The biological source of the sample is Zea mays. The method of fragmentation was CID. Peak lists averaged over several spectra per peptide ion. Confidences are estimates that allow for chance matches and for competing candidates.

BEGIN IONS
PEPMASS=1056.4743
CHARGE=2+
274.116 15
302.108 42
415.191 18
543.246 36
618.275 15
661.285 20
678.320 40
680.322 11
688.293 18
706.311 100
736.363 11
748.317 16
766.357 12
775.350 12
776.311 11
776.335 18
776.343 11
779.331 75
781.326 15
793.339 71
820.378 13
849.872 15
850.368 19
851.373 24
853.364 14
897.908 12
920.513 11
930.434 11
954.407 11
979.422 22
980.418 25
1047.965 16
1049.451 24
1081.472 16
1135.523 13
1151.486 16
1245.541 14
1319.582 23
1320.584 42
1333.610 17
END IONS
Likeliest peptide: DWLQYSPAATEAPGSEMMK, probability 0.99
Calculated mass: 2110.9340 Da
Intensity explained: 64%
Bonds covered: 9 of 18
Order taken from the database: D1-W2, P7-A8, A9-T10, P13-K19
Interpreted peaks: a2 (274.12), b2 (302.11), b3 (415.19), b4 (543.25), a5 (678.32), b5-H2O (688.29), b5 (706.31), b6-NH3 (776.31), y15-H2O 2+ (776.34), y7 (779.33), b6 (793.34), y8 (850.37), y9 (979.42), y9 isotope (980.42), precursor-NH3 2+ (1047.97), y11 (1151.49), b11-NH3 (1245.54), y13 (1319.58), b12 (1333.61)